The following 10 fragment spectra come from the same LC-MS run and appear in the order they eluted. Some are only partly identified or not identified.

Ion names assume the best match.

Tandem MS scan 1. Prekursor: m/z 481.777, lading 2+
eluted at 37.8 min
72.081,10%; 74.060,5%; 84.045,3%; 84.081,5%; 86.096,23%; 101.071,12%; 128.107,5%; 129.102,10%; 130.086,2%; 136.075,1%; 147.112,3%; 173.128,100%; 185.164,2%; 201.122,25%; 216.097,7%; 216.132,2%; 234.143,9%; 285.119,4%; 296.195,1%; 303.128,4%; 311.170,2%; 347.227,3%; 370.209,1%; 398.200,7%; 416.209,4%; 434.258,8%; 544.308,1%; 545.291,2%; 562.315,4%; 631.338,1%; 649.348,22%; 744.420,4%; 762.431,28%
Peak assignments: nothing assigned
Possible sequences: no peptide assigned

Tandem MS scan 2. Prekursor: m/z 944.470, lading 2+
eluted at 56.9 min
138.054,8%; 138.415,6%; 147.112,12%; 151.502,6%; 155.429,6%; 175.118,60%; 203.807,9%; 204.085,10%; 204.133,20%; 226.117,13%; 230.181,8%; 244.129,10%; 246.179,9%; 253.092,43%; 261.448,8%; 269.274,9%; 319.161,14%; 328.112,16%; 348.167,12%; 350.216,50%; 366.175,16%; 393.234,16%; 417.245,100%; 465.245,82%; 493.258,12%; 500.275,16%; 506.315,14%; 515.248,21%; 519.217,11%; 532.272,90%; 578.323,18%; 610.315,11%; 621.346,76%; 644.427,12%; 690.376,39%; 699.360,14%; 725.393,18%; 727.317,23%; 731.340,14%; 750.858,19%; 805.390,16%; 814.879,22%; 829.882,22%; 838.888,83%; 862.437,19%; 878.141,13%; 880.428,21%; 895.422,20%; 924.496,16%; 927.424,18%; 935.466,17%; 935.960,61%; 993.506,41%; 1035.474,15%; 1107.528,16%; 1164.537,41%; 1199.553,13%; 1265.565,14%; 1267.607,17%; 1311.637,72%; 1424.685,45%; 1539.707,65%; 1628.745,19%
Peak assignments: nothing assigned
Possible sequences: unknown

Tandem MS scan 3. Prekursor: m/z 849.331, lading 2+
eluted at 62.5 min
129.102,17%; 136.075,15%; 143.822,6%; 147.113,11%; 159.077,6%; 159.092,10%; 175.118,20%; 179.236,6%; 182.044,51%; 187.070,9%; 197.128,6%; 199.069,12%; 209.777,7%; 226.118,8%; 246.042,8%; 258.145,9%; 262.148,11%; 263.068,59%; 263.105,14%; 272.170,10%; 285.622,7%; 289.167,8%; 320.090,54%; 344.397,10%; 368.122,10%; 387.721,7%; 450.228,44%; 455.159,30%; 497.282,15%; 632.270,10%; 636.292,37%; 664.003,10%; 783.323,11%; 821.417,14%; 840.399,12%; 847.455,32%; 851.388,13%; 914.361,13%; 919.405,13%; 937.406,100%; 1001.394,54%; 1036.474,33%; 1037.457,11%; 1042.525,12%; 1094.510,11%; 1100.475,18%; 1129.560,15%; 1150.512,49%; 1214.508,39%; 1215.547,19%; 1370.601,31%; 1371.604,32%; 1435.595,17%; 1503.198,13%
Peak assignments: nothing assigned
Possible sequences: not identified
Several fragments fit a peptide of similar m/z: DM(ox)GYNVSMM(ox)ADSTSR/2 at m/z 848.83, with y1 175.118, b2 263.068, b3 320.090, y4 450.228, y6 636.292, y10 1100.475, y11 1214.508

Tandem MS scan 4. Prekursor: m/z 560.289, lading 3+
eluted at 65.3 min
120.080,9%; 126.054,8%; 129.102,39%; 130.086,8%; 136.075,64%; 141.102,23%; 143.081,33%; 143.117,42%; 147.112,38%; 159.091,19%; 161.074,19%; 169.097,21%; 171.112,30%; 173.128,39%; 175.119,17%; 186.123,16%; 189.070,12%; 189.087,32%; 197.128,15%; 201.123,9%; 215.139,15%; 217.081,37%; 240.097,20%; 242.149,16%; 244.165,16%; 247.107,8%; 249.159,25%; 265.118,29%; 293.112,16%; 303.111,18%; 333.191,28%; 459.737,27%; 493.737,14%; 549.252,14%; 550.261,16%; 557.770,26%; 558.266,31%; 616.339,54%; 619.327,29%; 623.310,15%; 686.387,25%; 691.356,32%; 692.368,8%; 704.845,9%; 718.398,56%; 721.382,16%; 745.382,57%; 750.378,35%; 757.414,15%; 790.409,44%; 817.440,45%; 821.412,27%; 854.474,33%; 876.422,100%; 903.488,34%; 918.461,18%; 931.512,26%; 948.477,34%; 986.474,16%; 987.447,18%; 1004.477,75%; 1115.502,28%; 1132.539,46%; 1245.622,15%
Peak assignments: nothing assigned
Possible sequences: none found

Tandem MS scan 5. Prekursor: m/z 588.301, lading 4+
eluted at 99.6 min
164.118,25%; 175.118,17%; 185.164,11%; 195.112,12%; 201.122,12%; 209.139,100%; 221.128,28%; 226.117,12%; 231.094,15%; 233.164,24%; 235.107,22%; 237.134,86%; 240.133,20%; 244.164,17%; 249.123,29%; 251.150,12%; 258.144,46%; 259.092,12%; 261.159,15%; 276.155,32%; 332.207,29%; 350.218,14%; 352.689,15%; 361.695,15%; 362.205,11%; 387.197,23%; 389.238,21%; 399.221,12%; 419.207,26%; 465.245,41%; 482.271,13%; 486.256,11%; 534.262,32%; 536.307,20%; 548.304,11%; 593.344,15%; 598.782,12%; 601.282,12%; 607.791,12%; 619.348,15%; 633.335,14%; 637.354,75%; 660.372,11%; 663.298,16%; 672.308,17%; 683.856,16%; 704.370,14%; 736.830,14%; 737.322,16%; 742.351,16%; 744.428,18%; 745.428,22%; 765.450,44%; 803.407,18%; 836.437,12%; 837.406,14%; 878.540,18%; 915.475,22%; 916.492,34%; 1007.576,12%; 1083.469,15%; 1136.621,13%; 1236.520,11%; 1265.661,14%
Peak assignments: nothing assigned
Possible sequences: unidentified

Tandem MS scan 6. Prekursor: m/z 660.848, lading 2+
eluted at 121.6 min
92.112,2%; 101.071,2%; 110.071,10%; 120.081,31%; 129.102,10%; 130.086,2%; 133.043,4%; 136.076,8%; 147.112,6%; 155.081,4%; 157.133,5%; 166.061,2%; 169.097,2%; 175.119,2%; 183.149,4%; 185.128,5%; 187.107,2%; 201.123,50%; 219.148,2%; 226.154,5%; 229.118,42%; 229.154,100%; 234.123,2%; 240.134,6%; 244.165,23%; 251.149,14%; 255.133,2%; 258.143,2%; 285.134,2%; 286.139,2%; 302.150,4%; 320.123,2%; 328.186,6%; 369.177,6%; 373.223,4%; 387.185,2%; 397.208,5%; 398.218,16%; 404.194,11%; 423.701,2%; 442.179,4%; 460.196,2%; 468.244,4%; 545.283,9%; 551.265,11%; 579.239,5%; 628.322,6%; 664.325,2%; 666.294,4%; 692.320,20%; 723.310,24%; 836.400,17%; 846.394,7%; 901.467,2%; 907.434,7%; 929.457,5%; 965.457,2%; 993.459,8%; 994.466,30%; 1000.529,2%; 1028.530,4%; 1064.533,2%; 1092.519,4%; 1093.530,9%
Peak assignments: nothing assigned
Possible sequences: unidentified
Several fragments fit a peptide of similar m/z: DLVSAIGDFC(cam)PK/2 at m/z 661.33, with y1 147.112, b2 229.118, y2 244.165, b3 328.186, y3 404.194, y4 551.265, y5 666.294, y6 723.310, y7 836.400, y8 907.434, y9 994.466, y10 1093.530

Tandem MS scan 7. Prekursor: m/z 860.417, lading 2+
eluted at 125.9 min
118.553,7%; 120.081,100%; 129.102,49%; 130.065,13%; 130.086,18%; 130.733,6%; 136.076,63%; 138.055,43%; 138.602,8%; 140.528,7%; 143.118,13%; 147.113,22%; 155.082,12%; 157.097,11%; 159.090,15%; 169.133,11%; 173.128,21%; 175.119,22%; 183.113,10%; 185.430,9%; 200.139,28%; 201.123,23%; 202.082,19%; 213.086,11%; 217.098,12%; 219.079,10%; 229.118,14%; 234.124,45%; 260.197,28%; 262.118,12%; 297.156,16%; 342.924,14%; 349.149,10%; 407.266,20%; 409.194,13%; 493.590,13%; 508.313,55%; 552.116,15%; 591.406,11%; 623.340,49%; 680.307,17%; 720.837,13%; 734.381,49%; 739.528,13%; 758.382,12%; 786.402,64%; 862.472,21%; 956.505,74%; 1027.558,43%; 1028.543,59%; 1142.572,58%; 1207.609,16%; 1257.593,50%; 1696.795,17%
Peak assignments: nothing assigned
Possible sequences: not identified

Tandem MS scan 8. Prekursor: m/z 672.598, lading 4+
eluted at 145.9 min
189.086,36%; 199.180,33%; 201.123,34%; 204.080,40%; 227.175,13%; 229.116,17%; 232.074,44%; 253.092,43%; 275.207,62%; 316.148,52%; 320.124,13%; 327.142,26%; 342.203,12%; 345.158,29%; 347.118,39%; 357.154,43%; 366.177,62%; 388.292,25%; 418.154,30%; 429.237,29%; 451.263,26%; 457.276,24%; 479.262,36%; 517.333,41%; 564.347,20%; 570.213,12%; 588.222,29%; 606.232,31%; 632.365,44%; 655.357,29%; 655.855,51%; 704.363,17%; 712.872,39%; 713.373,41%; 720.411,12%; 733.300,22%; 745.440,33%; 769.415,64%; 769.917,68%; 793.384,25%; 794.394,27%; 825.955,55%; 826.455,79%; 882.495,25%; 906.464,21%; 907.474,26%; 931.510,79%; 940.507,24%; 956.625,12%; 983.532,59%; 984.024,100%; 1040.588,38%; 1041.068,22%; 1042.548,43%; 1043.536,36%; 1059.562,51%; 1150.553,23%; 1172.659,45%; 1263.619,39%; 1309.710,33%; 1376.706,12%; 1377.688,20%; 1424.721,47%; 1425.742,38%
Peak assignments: nothing assigned
Possible sequences: none found

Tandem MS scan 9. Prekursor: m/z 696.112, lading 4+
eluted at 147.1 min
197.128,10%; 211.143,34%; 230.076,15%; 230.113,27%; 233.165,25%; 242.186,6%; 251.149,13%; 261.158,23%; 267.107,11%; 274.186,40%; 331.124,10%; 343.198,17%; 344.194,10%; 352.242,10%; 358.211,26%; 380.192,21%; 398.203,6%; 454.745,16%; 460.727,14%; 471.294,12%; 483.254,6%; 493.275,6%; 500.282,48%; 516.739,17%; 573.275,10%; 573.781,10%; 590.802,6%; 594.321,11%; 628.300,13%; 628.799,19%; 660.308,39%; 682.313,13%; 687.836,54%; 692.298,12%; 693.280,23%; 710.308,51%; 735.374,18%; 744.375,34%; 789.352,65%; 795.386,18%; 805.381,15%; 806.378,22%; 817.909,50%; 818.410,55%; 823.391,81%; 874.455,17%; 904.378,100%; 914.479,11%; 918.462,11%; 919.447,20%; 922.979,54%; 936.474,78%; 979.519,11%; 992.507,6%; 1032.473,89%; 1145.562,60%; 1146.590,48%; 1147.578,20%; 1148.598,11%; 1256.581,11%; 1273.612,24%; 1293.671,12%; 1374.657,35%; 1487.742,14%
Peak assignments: nothing assigned
Possible sequences: none found

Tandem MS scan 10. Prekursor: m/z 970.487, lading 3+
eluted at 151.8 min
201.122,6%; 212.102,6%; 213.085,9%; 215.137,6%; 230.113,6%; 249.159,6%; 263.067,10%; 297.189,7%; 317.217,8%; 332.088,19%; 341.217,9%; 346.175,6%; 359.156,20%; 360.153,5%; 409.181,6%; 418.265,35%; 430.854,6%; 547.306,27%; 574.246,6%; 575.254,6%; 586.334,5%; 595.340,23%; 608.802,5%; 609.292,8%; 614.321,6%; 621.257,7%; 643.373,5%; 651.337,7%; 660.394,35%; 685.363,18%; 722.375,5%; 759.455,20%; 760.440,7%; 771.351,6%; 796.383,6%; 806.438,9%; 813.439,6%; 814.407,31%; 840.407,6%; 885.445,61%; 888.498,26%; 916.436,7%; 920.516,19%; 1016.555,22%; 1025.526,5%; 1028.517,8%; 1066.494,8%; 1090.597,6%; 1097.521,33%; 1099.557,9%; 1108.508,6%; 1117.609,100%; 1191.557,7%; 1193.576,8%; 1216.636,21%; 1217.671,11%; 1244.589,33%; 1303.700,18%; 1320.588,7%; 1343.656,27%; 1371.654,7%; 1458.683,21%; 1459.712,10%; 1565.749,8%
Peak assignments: nothing assigned
Possible sequences: none found

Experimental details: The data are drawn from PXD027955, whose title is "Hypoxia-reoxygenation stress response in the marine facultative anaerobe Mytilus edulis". Organism: Mytilus edulis. Recorded for this sample: material: digestive gland mitochondria; extract: phosphoprotein enrichment; treatment: hypoxia-reoxygenation (10 min anoxia, 15 min reoxygenation). Digested with trypsin. MS used: Q Exactive.